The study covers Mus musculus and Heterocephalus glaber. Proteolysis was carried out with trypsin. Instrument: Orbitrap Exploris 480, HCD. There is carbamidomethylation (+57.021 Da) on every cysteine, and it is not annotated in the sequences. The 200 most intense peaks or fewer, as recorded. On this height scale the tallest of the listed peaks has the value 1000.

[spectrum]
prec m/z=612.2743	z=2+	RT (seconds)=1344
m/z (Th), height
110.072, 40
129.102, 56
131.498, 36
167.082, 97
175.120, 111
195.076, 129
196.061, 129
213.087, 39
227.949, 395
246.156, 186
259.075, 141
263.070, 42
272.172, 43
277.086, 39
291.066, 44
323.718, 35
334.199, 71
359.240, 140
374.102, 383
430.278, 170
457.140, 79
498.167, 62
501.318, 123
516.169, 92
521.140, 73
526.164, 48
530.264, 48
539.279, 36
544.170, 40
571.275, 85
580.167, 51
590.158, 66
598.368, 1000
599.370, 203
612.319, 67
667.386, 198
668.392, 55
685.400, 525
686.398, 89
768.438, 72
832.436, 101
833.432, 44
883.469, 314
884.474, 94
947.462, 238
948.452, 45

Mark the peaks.
175.120: y(1)
246.156: y(2)
359.240: y(3)
430.278: y(4)
501.318: y(5)
598.368: y(6)
685.400: y(7)
832.436: y(8)
947.462: y(9)
277.086: b(2)
667.386: y(7)-H2O
334.199: y(7)-H2O^2
768.438: y(8)-CH4SO
883.469: y(9)-CH4SO
213.087: b(2)-CH4SO
259.075: b(2)-H2O
374.102: b(3)-H2O
521.140: b(4)-H2O
263.070: int M(ox)D
599.370: y(6) 13C
668.392: y(7)-H2O 13C
686.398: y(7) 13C
833.432: y(8) 13C
884.474: y(9)-CH4SO 13C

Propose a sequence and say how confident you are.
{"EM(ox)DM(ox)SPAALAR": 0.99}

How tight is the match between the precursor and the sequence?
The computed m/z is 612.2734; the error is therefore +1.5 ppm.